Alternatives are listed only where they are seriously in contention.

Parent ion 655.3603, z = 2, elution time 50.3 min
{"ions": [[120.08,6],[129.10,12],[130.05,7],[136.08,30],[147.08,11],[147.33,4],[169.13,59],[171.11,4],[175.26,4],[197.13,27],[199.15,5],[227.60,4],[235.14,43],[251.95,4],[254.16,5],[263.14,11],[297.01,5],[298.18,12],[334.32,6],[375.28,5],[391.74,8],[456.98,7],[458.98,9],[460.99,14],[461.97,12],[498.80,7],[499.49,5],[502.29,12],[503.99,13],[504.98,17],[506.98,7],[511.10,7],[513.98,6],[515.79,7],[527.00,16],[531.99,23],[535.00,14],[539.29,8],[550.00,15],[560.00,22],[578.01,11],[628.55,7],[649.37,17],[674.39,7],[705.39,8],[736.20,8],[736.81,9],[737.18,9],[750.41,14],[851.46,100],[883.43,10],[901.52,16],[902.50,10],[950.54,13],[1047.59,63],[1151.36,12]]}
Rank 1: YVPVTTFKNLQ, very strong
Formula: C62H96N14O17; Calculated monoisotopic mass: 1308.7078 Da; Matched intensity: 54%; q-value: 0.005; From protein: Large ribosomal subunit protein eL31 (RPL31, P62899); Taxon: Homo sapiens; Measured neutral mass: 1308.706 Da; Stretches of unproven order: Y1-V2, K8-L10
Ion assignments: 851.46: y7 | 1047.59: y9 | 169.13: int. VP-CO | 235.14: a2 | 136.08: imm(Y) | 197.13: int. VP | 649.37: y5 | 750.41: y6 | 950.54: y8 | 298.18: int. PVT | 502.29: y4 | 263.14: b2 | 147.08: y1 | 130.05: y1-NH3 | 515.79: y9-NH3^2 | 674.39: int. PVTTFK | 120.08: imm(F)

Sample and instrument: Sampled organism(s): Homo sapiens. These are peptides measured without any protease digest.